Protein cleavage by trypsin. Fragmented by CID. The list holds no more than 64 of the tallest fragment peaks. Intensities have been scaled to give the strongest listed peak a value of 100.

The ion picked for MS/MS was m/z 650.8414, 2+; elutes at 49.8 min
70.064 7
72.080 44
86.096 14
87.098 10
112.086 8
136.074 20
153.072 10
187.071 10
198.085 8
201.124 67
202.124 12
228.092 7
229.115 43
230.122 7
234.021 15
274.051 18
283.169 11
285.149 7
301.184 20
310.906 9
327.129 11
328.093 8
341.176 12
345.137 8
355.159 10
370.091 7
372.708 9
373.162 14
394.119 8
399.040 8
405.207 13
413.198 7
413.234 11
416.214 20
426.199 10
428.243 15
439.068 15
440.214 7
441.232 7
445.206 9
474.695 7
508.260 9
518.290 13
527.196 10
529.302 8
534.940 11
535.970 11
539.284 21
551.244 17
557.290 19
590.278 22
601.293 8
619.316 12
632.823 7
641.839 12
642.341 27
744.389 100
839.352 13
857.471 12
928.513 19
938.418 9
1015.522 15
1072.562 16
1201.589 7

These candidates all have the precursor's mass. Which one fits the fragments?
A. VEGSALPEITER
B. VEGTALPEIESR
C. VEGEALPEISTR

The answer is VEGSALPEITER, option A. Matches among the b and y ions: 10 for A, 4 for B and 4 for C.

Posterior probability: 0.99
Explained peaks: 70.064 P immonium, 72.080 V immonium, 86.096 L/I immonium, 112.086 R-NH3 immonium, 187.071 int(EG), 201.124 a2, 229.115 b2, 345.137 int(EGSA), 355.159 b4-H2O, 405.207 y3, 426.199 b5-H2O, 441.232 int(PEIT), 518.290 y4, 539.284 b6-H2O, 557.290 b6, 601.293 y11(2+), 641.839 p-H2O(2+), 744.389 y6, 857.471 y7, 928.513 y8, 1015.522 y9, 1072.562 y10, 1201.589 y11